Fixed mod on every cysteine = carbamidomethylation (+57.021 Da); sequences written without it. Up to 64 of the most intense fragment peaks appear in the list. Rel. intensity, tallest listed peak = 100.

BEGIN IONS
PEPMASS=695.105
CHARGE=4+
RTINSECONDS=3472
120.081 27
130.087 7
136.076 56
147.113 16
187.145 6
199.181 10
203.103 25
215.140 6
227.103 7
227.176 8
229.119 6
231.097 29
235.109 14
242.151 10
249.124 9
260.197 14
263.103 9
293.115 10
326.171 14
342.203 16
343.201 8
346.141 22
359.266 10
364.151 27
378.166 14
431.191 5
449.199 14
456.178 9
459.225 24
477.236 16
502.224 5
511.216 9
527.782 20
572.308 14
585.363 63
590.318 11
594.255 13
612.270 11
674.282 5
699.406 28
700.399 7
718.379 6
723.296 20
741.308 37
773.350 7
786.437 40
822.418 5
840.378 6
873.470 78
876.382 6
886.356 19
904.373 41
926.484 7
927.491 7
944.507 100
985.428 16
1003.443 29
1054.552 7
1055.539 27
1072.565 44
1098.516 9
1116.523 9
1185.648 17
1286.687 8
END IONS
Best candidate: TEFAYEYVLLDFTLQASSNPEVIK
How sure: 99%
Molecular formula: C129H193N27O41
Calculated mass: 2776.3847 Da
Intensity explained: 91%
Protein match: Raftlin-2 (RFTN2, Q52LD8)
Taxon: Homo sapiens
Precursor neutral mass: 2776.391 Da
Annotated peaks: imm F at 120.081 | y1-NH3 at 130.087 | imm Y at 136.076 | y1 at 147.113 | int(TL-CO) at 187.145 | int(LL-CO) at 199.181 | a2 at 203.103 | int(TL) at 215.140 | int(PE) at 227.103 | int(LL) at 227.176 | int(LD) at 229.119 | b2 at 231.097 | int(AY) at 235.109 | int(LQ) at 242.151 | int(FT) at 249.124 | y2 at 260.197 | int(DF) at 263.103 | int(YE) at 293.115 | int(PEV) at 326.171 | int(LLD) at 342.203 | int(TLQ) at 343.201 | int(AYE-H2O) at 346.141 | y3 at 359.266 | int(AYE) at 364.151 | b3 at 378.166 | b4-H2O at 431.191 | b4 at 449.199 | int(YEY) at 456.178 | int(LDFT) at 477.236 | int(EFAY) at 511.216 | y10-H2O++ at 527.782 | y5 at 585.363 | b5-H2O at 594.255 | b5 at 612.270 | y6 at 699.406 | b6-H2O at 723.296 | b6 at 741.308 | y7 at 786.437 | y8 at 873.470 | a7 at 876.382 | b7-H2O at 886.356 | b7 at 904.373 | y9 at 944.507 | b8-H2O at 985.428 | b8 at 1003.443 | y10-H2O at 1054.552 | y10-NH3 at 1055.539 | y10 at 1072.565 | b9-H2O at 1098.516 | b9 at 1116.523 | y11 at 1185.648 | y12 at 1286.687

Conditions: organism=Homo sapiens. Enzyme: trypsin. The data were collected using HCD fragmentation.